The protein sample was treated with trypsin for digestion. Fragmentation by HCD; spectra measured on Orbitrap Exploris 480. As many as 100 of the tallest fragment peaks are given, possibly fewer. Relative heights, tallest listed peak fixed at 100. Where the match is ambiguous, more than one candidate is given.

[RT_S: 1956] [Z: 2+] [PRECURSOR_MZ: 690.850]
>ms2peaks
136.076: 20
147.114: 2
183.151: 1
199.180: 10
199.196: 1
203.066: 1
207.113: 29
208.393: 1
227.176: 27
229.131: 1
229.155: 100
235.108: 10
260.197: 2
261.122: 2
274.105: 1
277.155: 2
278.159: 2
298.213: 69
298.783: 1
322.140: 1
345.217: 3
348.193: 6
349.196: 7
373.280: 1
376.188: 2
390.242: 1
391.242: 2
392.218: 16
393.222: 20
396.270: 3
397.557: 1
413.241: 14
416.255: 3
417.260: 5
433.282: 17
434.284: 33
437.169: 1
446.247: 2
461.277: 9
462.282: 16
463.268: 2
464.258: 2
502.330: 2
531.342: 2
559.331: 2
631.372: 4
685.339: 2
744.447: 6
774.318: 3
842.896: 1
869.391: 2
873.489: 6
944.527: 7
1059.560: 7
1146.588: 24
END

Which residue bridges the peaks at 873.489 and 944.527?
Here the gap is 71.038, a match for alanine (A) with its residue mass of 71.037.

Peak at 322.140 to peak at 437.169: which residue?
The distance between the peaks is 115.029, which fits the residue mass of aspartate (D), 115.027.

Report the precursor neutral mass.
1379.685 Da, obtained as 2 × (m/z − 1.00728).

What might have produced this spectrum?
1) AYSDAELEEILK (confident, 99%)

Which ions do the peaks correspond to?
- 207.113: a2
- 1146.588: y10
- 136.076: imm. Y
- 235.108: b2
- 944.527: y8
- 1059.560: y9
- 873.489: y7
- 744.447: y6
- 631.372: y5
- 147.114: y1
- 502.330: y4
- 464.258: y8-17^2
- 260.197: y2
- 437.169: b4
- 373.280: y3
- 322.140: b3
- 274.105: internal-SDA

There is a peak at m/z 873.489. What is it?
m/z 873.489 corresponds to y7, i.e. the last 7 residues (ELEEILK), charge 1+.

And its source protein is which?
DNA gyrase subunit B (gyrB, A0A1M5C1S5, Desulfofundulus australicus), residues 548 to 559 (other genes whose proteins hold it: 1).